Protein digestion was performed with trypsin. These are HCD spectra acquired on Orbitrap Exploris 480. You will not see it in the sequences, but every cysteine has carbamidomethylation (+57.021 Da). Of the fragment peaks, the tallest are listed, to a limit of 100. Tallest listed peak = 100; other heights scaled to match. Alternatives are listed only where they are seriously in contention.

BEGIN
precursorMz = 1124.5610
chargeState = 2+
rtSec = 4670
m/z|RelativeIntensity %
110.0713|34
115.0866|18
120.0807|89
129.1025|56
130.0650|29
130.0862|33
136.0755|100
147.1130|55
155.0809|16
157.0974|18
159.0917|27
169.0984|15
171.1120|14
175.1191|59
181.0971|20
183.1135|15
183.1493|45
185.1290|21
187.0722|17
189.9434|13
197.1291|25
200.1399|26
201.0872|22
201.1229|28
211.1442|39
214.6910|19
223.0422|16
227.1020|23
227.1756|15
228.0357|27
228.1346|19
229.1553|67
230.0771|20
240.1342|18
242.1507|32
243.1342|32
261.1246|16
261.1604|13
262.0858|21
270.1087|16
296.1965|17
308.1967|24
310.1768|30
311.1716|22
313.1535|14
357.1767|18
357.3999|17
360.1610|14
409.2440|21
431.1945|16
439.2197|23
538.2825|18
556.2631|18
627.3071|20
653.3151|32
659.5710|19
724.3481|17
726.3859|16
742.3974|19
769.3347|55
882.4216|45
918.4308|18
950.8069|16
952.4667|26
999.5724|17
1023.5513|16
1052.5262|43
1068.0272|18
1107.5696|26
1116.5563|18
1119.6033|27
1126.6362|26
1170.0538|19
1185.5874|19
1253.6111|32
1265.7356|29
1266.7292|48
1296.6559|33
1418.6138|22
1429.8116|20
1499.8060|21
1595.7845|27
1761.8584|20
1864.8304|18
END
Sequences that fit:
1) PPITEDALDMLGILSQDEYK | very strong
Molecular formula: C99H158N22O35S; Calculated monoisotopic mass: 2247.0981 Da; Error: +4.2 ppm; Share of listed intensity explained: 32%; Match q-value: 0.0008; Precursor neutral mass: 2247.107 Da; Order not fixed by the main ion series: P1-I3, L8-D9, M10-L11, S15-D17
Labelled peaks: 129.1025 is y1-H2O; 130.0862 is y1-NH3; 136.0755 is imm(Y); 147.1130 is y1; 308.1967 is b3; 310.1768 is y2; 360.1610 is int. LDM; 409.2440 is b4; 431.1945 is int. ALDM; 439.2197 is y3; 538.2825 is b5; 556.2631 is int. PITED; 653.3151 is b6; 724.3481 is b7; 769.3347 is y6; 882.4216 is y7; 952.4667 is b9; 1052.5262 is y9; 1253.6111 is b12; 1296.6559 is y11; 1595.7845 is y14